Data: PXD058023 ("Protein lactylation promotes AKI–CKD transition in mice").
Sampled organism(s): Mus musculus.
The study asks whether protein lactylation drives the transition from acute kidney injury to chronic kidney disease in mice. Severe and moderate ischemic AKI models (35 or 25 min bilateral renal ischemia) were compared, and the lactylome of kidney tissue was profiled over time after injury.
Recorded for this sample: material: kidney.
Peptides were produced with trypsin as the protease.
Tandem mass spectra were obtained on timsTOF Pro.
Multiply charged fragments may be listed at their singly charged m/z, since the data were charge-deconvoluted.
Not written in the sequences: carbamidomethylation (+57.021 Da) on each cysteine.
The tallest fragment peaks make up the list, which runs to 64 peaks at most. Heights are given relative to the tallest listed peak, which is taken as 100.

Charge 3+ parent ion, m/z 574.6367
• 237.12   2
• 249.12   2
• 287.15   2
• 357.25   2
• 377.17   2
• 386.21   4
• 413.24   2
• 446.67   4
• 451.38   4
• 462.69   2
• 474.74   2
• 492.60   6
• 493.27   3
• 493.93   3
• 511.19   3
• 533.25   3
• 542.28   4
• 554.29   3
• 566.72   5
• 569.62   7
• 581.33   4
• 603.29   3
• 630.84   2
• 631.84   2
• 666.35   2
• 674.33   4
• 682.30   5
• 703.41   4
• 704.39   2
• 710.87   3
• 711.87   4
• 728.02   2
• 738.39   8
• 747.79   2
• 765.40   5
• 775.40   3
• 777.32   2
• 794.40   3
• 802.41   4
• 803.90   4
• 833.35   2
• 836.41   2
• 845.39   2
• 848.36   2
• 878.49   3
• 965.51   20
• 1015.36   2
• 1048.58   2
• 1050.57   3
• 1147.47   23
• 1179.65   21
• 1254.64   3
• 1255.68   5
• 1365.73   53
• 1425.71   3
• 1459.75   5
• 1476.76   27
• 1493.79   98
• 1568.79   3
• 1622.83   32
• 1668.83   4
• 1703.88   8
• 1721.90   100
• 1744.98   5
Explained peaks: [(386.21, "y3+ +NPR"), (765.40, "y6+ +HEL"), (878.49, "y7+ +L"), (965.51, "y8+ +S"), (1179.65, "y9+ +K(hib)"), (1365.73, "y10+ +W"), (1493.79, "y11+ +Q"), (1622.83, "y12+ +E"), (581.33, "y9-H2O++"), (1476.76, "y11-NH3+"), (738.39, "y11-H2O++"), (1721.90, "precursor+")]
Top candidate: VEQWK(hib)SLHELNPR
How sure: 90%
Runners-up: none close
Precursor error: -0.8 ppm
Backbone bonds with an ion: 8 of 12
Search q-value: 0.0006
Species: Mus musculus
Precursor neutral mass: 1720.888 Da
Order not fixed by the main ion series: H8-L10, N11-R13